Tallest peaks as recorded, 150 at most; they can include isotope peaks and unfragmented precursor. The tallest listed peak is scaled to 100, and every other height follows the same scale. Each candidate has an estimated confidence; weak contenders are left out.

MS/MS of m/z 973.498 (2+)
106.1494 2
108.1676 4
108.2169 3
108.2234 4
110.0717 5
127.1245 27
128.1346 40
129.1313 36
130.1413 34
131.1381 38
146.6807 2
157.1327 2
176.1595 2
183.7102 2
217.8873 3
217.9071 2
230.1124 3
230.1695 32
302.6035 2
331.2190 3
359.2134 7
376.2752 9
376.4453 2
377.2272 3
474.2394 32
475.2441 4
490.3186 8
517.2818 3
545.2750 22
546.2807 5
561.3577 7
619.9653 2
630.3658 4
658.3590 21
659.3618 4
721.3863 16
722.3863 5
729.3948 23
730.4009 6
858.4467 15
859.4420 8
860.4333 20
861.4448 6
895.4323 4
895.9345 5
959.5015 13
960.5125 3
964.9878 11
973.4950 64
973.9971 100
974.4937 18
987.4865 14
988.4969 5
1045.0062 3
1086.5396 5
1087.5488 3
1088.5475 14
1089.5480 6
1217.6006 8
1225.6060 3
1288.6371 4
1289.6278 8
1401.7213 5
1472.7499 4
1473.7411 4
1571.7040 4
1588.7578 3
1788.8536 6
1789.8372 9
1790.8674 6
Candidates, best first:
1. (tmt)-EDALAMVEHC(cam)ANK(tmt) [very high]
Chemical formula: C76[13C]8H138N20[15N]2O26S2; Monoisotopic mass: 1944.9803 Da; Explained intensity: 87%; Cleavages seen: 12 of 12; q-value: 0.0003; Measured neutral mass: 1944.981 Da; Order not fixed by the main ion series: none
Peak identities:
prec^2+ isotope 973.9971
prec^2+ 973.4950
reporter 128.1346
reporter 131.1381
reporter 129.1313
reporter 130.1413
cleaved tag 230.1695
b2 474.2394
reporter 127.1245
b5 729.3948
b3 545.2750
b4 658.3590
b6 860.4333
prec^2+ 2nd isotope 974.4937
y4 721.3863
y5 858.4467
b8 1088.5475
y6 987.4865
b7 959.5015
prec-NH3^2+ 964.9878
y1 376.2752
y8 1217.6006
y2 490.3186
y3 561.3577
b1 359.2134
b5 isotope 730.4009
b8 isotope 1089.5480
y7 1086.5396
y6 isotope 988.4969
y10 1401.7213
imm H 110.0717
y4 isotope 722.3863
b3 isotope 546.2807
b2 isotope 475.2441
y11 isotope 1473.7411
y11 1472.7499
y9 1288.6371
a4 630.3658
b4 isotope 659.3618
b7 isotope 960.5125
y7 isotope 1087.5488
b9 1225.6060
a3 517.2818
a1 331.2190

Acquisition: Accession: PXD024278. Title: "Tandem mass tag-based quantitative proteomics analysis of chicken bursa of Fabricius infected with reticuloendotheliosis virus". The sample analysed here came from Gallus gallus. Recorded for this sample: strain: specific-pathogen-free chicken; material: bursa of Fabricius; fraction: 8. For digestion, trypsin was used. Instrument used: Q Exactive Plus. Fragmentation used: HCD.